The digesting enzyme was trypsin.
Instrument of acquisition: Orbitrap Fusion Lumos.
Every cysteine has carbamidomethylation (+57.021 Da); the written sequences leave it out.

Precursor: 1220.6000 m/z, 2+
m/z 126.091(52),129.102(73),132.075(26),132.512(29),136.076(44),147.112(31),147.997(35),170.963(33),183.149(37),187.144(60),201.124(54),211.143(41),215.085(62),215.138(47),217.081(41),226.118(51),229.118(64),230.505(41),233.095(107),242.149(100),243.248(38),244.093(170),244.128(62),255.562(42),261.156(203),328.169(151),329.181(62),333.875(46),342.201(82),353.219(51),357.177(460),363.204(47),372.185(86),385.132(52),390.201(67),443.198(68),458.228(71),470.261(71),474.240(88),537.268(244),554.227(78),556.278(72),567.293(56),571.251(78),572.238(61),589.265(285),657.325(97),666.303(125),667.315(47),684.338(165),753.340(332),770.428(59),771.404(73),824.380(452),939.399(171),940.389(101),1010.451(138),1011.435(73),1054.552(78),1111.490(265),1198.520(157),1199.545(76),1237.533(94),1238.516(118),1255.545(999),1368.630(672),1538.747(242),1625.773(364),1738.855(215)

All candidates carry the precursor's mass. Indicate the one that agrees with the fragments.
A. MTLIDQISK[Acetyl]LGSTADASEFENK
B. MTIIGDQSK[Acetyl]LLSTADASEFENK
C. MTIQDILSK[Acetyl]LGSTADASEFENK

Option C.

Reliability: fairly confident, 90%
Interpreted peaks:
| m/z | ion |
|---|---|
| 147.112 | y1 +K |
| 261.156 | y2 +N |
| 390.201 | y3 +E |
| 537.268 | y4 +F |
| 666.303 | y5 +E |
| 753.340 | y6 +S |
| 824.380 | y7 +A |
| 939.399 | y8 +D |
| 1010.451 | y9 +A |
| 1111.490 | y10 +T |
| 1198.520 | y11 +S |
| 1255.545 | y12 +G |
| 1368.630 | y13 +L |
| 1538.747 | y14 +K[Acetyl] |
| 1625.773 | y15 +S |
| 1738.855 | y16 +L |
| 233.095 | b2 +MT |
| 474.240 | b4 +IQ |
| 589.265 | b5 +D |
| 129.102 | y1-H2O |
| 244.128 | y2-NH3 |
| 372.185 | y3-H2O |
| 1237.533 | y12-H2O |
| 1238.516 | y12-NH3 |
| 215.085 | b2-H2O |
| 328.169 | b3-H2O |
| 571.251 | b5-H2O |
| 572.238 | b5-NH3 |
| 684.338 | b6-H2O |
| 1054.552 | b9-H2O |
| 187.144 | internal TI-CO |
| 201.124 | internal LS |
| 215.138 | internal TI |
| 217.081 | internal SE |
| 229.118 | internal DI |
| 242.149 | internal IQ |
| 244.093 | internal QD |
| 342.201 | internal DIL |
| 357.177 | internal IQD |
| 458.228 | internal TIQD |
| 470.261 | internal IQDI |
| 126.091 | immonium K(ac)-NH3 |